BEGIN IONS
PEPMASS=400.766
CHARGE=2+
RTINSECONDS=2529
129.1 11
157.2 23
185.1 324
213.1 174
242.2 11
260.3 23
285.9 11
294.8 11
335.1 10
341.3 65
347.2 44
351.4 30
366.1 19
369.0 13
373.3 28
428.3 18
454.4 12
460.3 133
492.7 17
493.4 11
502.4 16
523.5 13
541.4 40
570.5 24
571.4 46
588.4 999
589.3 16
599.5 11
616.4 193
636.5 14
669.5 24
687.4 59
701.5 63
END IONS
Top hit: VLQSLLK
P(correct): 50%
Competing matches: VLQSIIK - 50%
Peak assignments for the first candidate:
* 588.4 = y5
* 185.1 = a2
* 213.1 = b2
* 460.3 = y4
* 341.3 = b3
* 701.5 = y6
* 571.4 = y5-NH3
* 541.4 = b5
* 351.4 = y6^2+
* 373.3 = y3
* 570.5 = y5-H2O
* 260.3 = y2
* 428.3 = b4
* 589.3 = y5 iso1

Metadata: The proteins underwent trypsin digestion. Low-resolution MS/MS; allow 0.5 m/z on fragment masses.